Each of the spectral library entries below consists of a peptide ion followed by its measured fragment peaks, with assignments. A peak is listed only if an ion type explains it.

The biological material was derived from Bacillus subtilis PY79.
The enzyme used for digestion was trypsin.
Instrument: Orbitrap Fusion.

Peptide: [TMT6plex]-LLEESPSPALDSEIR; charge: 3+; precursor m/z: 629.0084
    102.055 [193] imm. E
    158.093 [89] y1-17
    175.119 [484] y1
    230.171 [999] tag ion
    288.204 [295] y2
    315.260 [125] a1
    343.255 [324] b1
    369.177 [115] int SPSP
    456.340 [364] b2
    504.279 [540] y4
    585.383 [690] b3
    619.307 [279] y5
    686.431 [222] a4
    714.426 [855] b4
    732.389 [515] y6
    773.463 [217] a5
    783.447 [358] b5-18
    801.458 [670] b5
    803.429 [492] y7
    900.481 [887] y8
    957.546 [118] a7
    967.532 [110] b7-18
    985.544 [149] b7
    987.516 [241] y9
    1084.562 [98] y10
Estimated confidence: very high

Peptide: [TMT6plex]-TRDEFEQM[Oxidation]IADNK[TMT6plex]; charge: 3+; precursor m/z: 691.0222
    102.055 [49] imm. E
    120.081 [106] imm. F
    230.171 [831] tag ion
    244.166 [107] b2^2
    301.115 [42] int ADN
    376.277 [999] y1
    473.294 [44] y2-17
    490.320 [284] y2
    602.346 [132] b3
    605.347 [186] y3
    676.385 [331] y4
    703.395 [69] a4
    714.366 [113] b4-17
    731.391 [134] b4
    789.469 [140] y5
    860.448 [36] b5-18
    861.436 [96] b5-17
    872.507 [71] y6-64
    878.463 [72] b5
    979.501 [247] a6
    990.478 [75] b6-17
    1007.503 [443] b6
    1107.561 [298] a7
    1135.562 [620] b7
    1218.599 [399] b8-64
    1282.601 [145] b8
    1517.750 [133] b11-64
Estimated confidence: very high